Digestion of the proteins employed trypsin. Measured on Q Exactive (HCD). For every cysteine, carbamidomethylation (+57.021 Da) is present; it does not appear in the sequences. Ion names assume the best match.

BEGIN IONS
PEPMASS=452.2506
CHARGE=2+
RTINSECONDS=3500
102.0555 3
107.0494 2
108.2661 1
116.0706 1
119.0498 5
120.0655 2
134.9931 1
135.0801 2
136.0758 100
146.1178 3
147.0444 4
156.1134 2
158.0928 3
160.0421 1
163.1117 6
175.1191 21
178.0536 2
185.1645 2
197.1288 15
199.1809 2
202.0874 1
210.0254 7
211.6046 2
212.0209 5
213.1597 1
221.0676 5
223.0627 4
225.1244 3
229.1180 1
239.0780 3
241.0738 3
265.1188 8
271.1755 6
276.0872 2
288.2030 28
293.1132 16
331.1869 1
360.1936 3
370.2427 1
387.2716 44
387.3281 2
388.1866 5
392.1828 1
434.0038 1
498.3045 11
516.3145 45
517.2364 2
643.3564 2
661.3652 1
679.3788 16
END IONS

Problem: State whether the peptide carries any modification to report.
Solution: Yes. Modification(s): cyclisation to pyroglutamate on the N-terminus.

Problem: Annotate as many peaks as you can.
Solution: 175.1191: y1 +R, 288.2030: y2 +L, 387.2716: y3 +V, 516.3145: y4 +E, 679.3788: y5 +Y, 225.1244: b2 +[Gln->pyro-Glu]-QL, 388.1866: b3 +Y, 158.0928: y1-NH3, 271.1755: y2-NH3, 370.2427: y3-NH3, 498.3045: y4-H2O, 661.3652: y5-H2O, 331.1869: y5-H2O++, 197.1288: a2, 360.1936: a3, 185.1645: internal VL-CO, 213.1597: internal VL, 229.1180: internal EV, 265.1188: internal YE-CO, 293.1132: internal YE, 392.1828: internal YEV, 102.0555: imm E, 136.0758: imm Y

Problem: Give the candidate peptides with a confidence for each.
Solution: [Gln->pyro-Glu]-QLYEVLR
Conf.: 99%

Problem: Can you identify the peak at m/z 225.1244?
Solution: The peak at m/z 225.1244 belongs to b2, i.e. the first 2 residues (QL), charge 1+.

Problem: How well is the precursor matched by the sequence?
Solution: The m/z should be 452.2504 in theory, so the error is +0.5 ppm.

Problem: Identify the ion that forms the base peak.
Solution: The signal at m/z 136.0758 corresponds to imm Y, namely the immonium ion of tyrosine.